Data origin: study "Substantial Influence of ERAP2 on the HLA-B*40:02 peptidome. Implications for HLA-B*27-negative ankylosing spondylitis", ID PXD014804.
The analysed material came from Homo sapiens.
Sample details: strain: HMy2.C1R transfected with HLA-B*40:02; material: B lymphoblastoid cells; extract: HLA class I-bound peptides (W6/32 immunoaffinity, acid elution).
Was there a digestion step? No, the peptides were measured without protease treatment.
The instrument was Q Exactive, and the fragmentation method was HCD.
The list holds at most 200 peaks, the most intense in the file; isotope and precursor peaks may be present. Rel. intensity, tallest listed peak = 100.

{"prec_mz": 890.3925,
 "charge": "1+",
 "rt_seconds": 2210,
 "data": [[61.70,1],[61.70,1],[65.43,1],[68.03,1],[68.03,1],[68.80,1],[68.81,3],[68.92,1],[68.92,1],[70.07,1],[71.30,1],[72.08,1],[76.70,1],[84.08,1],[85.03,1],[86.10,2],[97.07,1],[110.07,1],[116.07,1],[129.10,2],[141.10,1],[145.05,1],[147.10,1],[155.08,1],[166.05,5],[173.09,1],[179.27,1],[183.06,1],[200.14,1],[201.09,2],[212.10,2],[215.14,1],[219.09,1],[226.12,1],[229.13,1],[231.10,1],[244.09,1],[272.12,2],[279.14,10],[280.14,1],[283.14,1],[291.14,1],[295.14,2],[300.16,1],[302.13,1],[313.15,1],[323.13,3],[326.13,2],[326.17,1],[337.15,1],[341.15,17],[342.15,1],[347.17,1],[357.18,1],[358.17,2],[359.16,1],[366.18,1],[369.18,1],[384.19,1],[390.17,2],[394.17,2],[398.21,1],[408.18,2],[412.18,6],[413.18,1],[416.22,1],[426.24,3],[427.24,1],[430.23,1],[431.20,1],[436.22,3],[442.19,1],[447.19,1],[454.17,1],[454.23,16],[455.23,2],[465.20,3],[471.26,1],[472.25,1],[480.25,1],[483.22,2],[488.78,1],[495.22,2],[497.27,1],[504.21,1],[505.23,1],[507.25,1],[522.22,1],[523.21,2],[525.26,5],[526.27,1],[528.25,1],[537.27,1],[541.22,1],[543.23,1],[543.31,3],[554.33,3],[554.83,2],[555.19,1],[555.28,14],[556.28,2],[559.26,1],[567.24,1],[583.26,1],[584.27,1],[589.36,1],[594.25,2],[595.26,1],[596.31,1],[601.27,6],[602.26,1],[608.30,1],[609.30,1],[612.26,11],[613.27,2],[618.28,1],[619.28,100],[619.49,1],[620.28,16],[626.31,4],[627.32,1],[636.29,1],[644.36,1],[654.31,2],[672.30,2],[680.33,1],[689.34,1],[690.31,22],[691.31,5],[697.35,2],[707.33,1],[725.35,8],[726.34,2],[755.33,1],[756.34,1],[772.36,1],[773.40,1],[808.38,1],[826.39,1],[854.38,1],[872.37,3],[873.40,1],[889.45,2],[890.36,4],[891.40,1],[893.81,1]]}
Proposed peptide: AEAPGGELM[+15.9949]
Chance of being right: 99%
Precursor error: +0.1 ppm
Matched intensity: 75%
Cleavages seen: 7 of 8
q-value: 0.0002
From protein: N-alpha-acetyltransferase 20 (NAA20, P61599)
Observed mass: 889.385 Da
Labelled peaks: 166.05: y(1), 279.14: y(2), 408.18: y(3), 465.20: y(4), 522.22: y(5), 619.28: y(6), 690.31: y(7), 201.09: b(2), 272.12: b(3), 369.18: b(4), 483.22: b(6), 612.26: b(7), 725.35: b(8), 215.14: y(2)-CH4SO, 390.17: y(3)-H2O, 447.19: y(4)-H2O, 504.21: y(5)-H2O, 555.28: y(6)-CH4SO, 601.27: y(6)-H2O, 626.31: y(7)-CH4SO, 672.30: y(7)-H2O, 594.25: b(7)-H2O, 707.33: b(8)-H2O, 173.09: a(2), 584.27: a(7), 697.35: a(8), 826.39: precursor-CH4SO, 155.08: internal PG, 212.10: internal PGG, 226.12: internal APG, 244.09: internal GGE, 283.14: internal APGG, 300.16: internal GEL, 341.15: internal PGGE, 357.18: internal GGEL, 454.23: internal PGGEL, 70.07: immonium P, 86.10: immonium L/I, 342.15: internal PGGE M+1, 455.23: internal PGGEL M+1, 556.28: y(6)-CH4SO M+1, 595.26: b(7)-H2O M+1, 602.26: y(6)-H2O M+1, 613.27: b(7) M+1, 620.28: y(6) M+1, 627.32: y(7)-CH4SO M+1, 691.31: y(7) M+1, 726.34: b(8) M+1